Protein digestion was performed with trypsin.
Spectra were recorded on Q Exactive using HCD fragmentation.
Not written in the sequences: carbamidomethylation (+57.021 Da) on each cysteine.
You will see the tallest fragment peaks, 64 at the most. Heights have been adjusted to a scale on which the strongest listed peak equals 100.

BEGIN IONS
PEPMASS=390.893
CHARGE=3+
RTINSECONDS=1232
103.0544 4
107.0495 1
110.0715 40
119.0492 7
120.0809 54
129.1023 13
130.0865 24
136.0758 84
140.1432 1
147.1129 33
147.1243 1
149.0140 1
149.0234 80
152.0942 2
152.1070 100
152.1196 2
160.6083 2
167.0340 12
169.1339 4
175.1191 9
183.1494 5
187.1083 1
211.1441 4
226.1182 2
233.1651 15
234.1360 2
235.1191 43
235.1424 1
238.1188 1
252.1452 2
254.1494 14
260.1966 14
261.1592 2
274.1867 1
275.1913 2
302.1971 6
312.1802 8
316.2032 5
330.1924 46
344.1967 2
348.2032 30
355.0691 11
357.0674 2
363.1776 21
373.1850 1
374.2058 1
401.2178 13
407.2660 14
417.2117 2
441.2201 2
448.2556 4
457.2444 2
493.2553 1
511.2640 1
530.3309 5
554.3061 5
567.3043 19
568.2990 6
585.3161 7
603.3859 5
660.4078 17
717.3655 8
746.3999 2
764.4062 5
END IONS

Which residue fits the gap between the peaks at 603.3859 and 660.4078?
Observed 57.0219, residue mass 57.0215, matched to glycine (G).

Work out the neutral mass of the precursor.
Result 1169.657 Da; calc: (m/z − 1.00728) × 3.

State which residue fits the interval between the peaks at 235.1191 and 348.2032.
The residue mass of leucine or isoleucine (L/I) is 113.0841, which matches the gap of 113.0841.

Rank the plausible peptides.
  HPIYGK[+68.0262]FIK	99%

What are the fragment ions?
y1 = 147.1129, y2 = 260.1966, y3 = 407.2660, y4 = 603.3859, y4++ = 302.1971, y5 = 660.4078, b2 = 235.1191, b3 = 348.2032, b4 = 511.2640, b6 = 764.4062, y1-H2O = 129.1023, y1-NH3 = 130.0865, b3-H2O = 330.1924, b4-H2O = 493.2553, b6-H2O = 746.3999, internal-PI-CO = 183.1494, internal-PI = 211.1441, internal-FI-CO = 233.1651, internal-GK[+68.0262] = 254.1494, internal-FI = 261.1592, internal-K[+68.0262]F-CO = 316.2032, internal-K[+68.0262]F = 344.1967, internal-PIY = 374.2058, internal-GK[+68.0262]F = 401.2178, internal-YGK[+68.0262] = 417.2117, H immonium = 110.0715, F immonium = 120.0809, Y immonium = 136.0758

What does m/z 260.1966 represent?
At m/z 260.1966: y2, corresponding to the last 2 residues (IK), charge 1+.

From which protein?
Small ribosomal subunit protein uS17 (rpsQ, P0AG65), residues 31 to 39.

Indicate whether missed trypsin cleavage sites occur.
The peptide contains none.